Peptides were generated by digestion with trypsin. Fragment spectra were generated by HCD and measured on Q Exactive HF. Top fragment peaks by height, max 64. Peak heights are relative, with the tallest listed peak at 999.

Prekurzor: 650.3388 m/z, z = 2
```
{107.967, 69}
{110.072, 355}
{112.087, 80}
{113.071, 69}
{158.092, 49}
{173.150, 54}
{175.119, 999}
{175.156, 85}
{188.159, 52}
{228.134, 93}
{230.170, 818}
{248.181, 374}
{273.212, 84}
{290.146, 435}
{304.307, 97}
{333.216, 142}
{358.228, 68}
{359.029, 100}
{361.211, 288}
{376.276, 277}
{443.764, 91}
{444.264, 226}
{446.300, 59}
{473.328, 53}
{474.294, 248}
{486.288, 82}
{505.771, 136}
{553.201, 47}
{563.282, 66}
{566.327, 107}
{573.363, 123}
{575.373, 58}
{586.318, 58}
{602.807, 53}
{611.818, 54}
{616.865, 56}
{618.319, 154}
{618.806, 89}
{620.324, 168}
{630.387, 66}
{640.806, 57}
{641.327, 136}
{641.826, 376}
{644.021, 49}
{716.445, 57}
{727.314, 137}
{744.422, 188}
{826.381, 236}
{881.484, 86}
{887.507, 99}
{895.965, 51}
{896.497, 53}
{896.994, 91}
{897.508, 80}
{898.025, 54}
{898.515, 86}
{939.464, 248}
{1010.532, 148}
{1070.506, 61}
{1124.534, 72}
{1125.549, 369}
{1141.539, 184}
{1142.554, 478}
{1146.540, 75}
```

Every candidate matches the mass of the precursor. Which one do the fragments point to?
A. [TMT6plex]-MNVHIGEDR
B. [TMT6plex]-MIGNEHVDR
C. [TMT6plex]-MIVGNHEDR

Select C ([TMT6plex]-MIVGNHEDR). Matched fragment ions of the b and y series: 9 for A, 10 for B and 15 for C.

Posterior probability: 0.99
Identified fragments:
- y1, 175.119
- cleaved tag, 230.170
- y2, 290.146
- p-NH3^2+, 641.826
- b8, 1125.549
- immonium H, 110.072
- b1, 361.211
- y8, 939.464
- b2, 474.294
- y7, 826.381
- b5, 744.422
- b7, 1010.532
- a1, 333.216
- y6, 727.314
- p-H2O^2+, 641.327
- b7^2+, 505.771
- b3, 573.363
- b6, 881.484
- immonium R-NH3, 112.087
- b8^2+, 563.282
- b4, 630.387
- a2, 446.300
- y1-NH3, 158.092